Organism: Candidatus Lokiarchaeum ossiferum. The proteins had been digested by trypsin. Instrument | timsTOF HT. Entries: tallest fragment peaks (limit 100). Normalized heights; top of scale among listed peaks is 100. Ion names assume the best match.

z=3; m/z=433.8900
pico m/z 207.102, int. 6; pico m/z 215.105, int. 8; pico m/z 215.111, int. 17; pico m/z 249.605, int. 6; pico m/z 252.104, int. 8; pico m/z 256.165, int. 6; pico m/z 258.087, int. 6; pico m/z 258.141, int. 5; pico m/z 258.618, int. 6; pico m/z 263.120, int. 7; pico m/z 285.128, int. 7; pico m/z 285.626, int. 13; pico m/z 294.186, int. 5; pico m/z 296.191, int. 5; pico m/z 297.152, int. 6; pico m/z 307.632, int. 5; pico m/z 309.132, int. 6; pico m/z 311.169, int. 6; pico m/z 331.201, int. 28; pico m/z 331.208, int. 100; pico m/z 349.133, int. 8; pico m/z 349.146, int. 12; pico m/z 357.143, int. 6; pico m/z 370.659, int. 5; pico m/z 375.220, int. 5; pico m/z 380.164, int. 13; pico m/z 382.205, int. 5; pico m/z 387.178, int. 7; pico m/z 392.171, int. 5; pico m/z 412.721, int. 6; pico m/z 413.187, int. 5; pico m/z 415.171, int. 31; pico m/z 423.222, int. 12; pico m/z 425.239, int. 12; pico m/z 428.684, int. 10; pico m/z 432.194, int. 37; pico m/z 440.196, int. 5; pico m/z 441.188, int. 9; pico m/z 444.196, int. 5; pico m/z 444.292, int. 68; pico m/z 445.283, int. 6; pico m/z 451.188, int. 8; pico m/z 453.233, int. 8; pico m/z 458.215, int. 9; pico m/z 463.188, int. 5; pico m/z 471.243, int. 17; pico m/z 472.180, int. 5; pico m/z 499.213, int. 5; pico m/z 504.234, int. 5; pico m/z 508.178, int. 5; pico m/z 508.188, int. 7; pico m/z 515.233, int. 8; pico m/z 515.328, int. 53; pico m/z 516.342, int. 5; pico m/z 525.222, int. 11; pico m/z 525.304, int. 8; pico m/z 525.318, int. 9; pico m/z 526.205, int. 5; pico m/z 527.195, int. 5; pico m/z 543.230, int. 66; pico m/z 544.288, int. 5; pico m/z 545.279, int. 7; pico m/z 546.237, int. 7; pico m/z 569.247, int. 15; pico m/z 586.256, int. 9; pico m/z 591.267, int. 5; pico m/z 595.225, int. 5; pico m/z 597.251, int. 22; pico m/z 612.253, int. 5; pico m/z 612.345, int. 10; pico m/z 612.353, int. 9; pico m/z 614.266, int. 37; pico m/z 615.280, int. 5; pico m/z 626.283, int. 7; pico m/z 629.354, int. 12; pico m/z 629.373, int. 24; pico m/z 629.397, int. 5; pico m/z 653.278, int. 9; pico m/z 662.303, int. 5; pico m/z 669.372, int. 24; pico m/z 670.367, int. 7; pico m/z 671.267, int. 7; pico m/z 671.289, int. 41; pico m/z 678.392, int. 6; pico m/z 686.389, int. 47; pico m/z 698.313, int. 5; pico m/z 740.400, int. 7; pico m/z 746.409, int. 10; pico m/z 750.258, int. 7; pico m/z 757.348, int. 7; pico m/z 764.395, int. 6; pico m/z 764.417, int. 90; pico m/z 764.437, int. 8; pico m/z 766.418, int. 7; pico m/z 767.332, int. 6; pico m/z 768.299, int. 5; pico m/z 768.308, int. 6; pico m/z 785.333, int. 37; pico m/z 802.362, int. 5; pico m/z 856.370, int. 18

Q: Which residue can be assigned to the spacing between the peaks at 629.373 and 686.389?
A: The separation is 57.016, consistent with glycine (G) at residue mass 57.021.

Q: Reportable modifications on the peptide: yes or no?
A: No, none.

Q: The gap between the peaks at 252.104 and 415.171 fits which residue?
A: Observed 163.067, residue mass 163.063, matched to tyrosine (Y).

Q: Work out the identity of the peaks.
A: 215.111: y2-NH3+; 252.104: b3+; 307.632: b6++; 331.208: y3+; 387.178: a4+; 415.171: b4+; 428.684: b9++; 444.292: y4+; 515.233: a5+; 515.328: y5+; 525.222: b5-H2O+; 526.205: b5-NH3+; 543.230: b5+; 612.345: y6-NH3+; 614.266: b6+; 629.373: y6+; 653.278: b7-H2O+; 669.372: y7-NH3+; 671.289: b7+; 686.389: y7+; 740.400: y8-NH3+; 768.308: b8-NH3+; 785.333: b8+; 856.370: b9+

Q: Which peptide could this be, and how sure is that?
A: GHGYQAGNAIVGR
ID confidence: 99%